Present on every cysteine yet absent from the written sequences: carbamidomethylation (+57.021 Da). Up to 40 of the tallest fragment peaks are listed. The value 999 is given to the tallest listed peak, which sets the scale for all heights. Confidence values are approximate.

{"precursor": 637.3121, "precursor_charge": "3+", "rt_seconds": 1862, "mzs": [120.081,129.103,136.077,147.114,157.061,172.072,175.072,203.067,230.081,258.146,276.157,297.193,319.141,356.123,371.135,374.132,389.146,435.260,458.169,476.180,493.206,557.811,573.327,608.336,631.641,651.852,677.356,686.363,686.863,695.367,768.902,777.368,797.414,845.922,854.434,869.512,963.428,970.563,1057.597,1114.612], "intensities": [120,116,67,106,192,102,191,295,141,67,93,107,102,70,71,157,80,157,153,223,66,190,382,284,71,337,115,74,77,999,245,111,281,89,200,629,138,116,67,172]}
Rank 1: SDNGFSSTGSTPAKPTVEK (confidence 0.99)
Error: +4.2 ppm
Bond coverage: 13 of 18
Source protein: m7GpppN-mRNA hydrolase (DCP2, Q8IU60)
Marked peaks:
- 120.081: immonium F
- 129.103: y1-H2O
- 147.114: y1
- 172.072: internal NG
- 175.072: a2
- 203.067: b2
- 258.146: y2-H2O
- 276.157: y2
- 297.193: internal PAK
- 319.141: internal NGF
- 356.123: b4-H2O
- 374.132: b4
- 435.260: y8++
- 557.811: y11++
- 573.327: y5
- 608.336: y12++
- 631.641: prec-NH3+++
- 651.852: y13++
- 686.363: y14-H2O++
- 686.863: y14-H2O++ iso1
- 695.367: y14++
- 768.902: y15++
- 797.414: y16++
- 845.922: y17-NH3++
- 854.434: y17++
- 869.512: y8
- 970.563: y9
- 1057.597: y10
- 1114.612: y11

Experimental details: The sample was sourced from Homo sapiens. Dissociation method: HCD.